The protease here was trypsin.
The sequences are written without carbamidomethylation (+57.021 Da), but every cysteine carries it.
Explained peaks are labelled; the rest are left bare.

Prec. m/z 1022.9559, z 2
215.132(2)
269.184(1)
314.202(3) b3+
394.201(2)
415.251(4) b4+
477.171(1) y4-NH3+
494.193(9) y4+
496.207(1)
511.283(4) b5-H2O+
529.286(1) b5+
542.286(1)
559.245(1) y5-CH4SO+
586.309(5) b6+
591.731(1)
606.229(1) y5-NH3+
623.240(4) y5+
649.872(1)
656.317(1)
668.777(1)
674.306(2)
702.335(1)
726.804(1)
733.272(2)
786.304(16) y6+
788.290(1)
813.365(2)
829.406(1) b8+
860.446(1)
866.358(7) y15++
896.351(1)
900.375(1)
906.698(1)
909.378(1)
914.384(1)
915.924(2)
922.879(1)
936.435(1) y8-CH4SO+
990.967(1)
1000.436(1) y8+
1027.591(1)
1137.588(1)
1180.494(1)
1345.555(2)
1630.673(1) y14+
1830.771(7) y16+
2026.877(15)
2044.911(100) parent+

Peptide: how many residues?
A total of 18 residues.

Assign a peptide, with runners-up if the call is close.
TIVTNGDQTDTIYEGM[+15.9949]DR, probability 99%

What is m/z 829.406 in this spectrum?
m/z 829.406 is identified as b8+, representing the first 8 residues (TIVTNGDQ), charge 1+.

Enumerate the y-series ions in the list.
y4, y5, y6, y8, y14, y15 and y16.

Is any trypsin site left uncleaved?
Count: 0.